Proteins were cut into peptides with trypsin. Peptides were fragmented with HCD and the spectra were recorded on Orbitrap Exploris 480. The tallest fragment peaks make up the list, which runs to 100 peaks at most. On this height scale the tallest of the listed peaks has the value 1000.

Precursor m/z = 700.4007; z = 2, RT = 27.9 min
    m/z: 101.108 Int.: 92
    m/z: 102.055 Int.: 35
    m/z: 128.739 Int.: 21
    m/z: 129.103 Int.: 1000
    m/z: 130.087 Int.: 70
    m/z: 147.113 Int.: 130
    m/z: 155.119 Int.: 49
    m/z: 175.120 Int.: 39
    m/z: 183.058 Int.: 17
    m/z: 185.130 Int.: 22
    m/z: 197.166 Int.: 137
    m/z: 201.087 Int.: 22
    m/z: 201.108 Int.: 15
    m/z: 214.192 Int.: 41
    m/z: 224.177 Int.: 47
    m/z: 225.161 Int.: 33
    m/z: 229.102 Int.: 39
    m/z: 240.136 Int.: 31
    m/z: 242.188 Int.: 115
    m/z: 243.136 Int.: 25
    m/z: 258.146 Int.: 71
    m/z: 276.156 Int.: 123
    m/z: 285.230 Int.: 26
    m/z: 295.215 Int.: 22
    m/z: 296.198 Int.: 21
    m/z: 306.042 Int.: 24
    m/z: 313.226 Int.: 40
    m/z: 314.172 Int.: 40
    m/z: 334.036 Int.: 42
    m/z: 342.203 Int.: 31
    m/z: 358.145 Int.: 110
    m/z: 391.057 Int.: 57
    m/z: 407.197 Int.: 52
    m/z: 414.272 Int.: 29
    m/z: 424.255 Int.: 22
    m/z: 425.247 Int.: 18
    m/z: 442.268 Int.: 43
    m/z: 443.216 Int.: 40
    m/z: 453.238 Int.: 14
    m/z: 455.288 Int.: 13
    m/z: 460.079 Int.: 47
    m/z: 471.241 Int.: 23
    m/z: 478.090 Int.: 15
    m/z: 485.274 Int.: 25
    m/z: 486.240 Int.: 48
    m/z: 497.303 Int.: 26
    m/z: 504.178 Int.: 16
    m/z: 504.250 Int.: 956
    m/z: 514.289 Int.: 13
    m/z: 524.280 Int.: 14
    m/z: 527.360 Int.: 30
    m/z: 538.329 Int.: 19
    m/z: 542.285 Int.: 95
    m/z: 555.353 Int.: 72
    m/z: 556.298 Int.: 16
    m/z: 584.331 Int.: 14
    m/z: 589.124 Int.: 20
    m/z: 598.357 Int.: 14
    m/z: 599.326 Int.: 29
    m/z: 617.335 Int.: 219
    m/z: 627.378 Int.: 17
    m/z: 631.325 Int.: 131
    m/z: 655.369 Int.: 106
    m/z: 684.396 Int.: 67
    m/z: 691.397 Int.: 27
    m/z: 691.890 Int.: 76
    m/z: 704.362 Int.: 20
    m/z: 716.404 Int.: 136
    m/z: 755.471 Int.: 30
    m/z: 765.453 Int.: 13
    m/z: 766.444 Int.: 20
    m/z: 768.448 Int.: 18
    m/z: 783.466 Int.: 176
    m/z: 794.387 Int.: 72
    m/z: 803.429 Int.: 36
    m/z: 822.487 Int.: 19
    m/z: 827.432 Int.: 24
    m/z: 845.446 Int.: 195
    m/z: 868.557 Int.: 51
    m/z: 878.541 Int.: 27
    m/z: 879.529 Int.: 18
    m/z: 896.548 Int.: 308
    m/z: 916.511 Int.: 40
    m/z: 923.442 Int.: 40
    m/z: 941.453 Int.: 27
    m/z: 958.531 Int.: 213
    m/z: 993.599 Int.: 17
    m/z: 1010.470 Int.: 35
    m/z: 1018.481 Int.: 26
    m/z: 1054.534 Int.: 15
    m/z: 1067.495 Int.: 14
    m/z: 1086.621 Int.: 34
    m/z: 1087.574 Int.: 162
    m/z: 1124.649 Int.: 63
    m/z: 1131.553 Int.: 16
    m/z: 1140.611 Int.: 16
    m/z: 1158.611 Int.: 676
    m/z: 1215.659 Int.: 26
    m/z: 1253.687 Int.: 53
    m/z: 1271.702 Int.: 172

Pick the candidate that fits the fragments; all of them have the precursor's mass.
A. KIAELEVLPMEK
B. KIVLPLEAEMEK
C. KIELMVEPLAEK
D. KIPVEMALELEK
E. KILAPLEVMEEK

The answer is A. b and y ions with a match: 22 for A, 10 for B, 7 for C, 7 for D and 7 for E.

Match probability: 0.99
Matched peaks: 101.108 a1; 102.055 immonium E; 129.103 y1-H2O; 130.087 y1-NH3; 147.113 y1; 185.130 internal IA; 201.087 internal AE; 201.108 internal PM-CO; 214.192 a2; 224.177 b2-H2O; 225.161 b2-NH3; 229.102 internal PM; 242.188 b2; 243.136 internal EL; 258.146 y2-H2O; 276.156 y2; 285.230 a3; 295.215 b3-H2O; 296.198 b3-NH3; 313.226 b3; 314.172 internal IAE; 342.203 internal LEV; 358.145 internal PME; 407.197 y3; 414.272 a4; 424.255 b4-H2O; 442.268 b4; 443.216 internal AELE; 455.288 internal LEVL; 486.240 y4-H2O; 497.303 b9²⁺; 504.250 y4; 527.360 a5; 538.329 b5-NH3; 555.353 b5; 599.326 y5-H2O; 617.335 y5; 684.396 b6; 691.397 parent-H2O²⁺; 691.890 parent-NH3²⁺; 716.404 y6; 755.471 a7; 765.453 b7-H2O; 766.444 b7-NH3; 783.466 b7; 827.432 y7-H2O; 845.446 y7; 868.557 a8; 878.541 b8-H2O; 879.529 b8-NH3; 896.548 b8; 958.531 y8; 993.599 b9; 1087.574 y9; 1124.649 b10; 1140.611 y10-H2O; 1158.611 y10; 1253.687 b11; 1271.702 y11
Likely co-fragmented peptide: GKEGLLVVDLDSR, 2+, precursor 700.90. Ions: 175.120 y1; 485.274 b5; 598.357 b6; 704.362 y6; 803.429 y7; 916.511 y8; 1086.621 y10; 1215.659 y11